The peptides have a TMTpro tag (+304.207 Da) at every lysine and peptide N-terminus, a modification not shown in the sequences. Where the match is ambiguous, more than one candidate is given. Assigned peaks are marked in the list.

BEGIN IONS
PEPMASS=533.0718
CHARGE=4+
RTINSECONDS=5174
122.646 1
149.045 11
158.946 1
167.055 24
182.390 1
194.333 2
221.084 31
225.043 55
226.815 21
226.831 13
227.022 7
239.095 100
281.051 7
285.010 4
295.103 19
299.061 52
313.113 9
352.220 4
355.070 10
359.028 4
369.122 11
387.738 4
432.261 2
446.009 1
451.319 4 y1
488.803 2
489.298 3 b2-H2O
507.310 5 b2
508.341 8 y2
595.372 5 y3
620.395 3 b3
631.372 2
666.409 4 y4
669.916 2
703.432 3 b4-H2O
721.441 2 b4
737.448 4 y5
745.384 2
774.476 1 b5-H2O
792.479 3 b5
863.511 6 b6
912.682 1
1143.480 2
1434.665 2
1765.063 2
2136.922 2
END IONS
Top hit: TTLTAAITTTLAASGK (very likely)
Chemical formula: C81[13C]14H167N19[15N]4O30; Calculated monoisotopic mass: 2128.2600 Da; Mass error: -0.9 ppm; Share of listed intensity explained: 11%; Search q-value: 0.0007; Measured neutral mass: 2128.258 Da; Residues the ladder does not order: T1-T2, I7-L11

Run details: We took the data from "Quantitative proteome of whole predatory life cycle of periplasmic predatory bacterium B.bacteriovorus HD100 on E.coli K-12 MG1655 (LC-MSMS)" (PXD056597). The sample analysed here came from Bdellovibrio bacteriovorus HD100. Sample conditions: strain: HD100 and K-12 MG1655; material: cell pellet; genotype: wild type; medium: Ca/HEPES buffer. Proteins were subjected to digestion with trypsin. MS instrument: Orbitrap Fusion Lumos.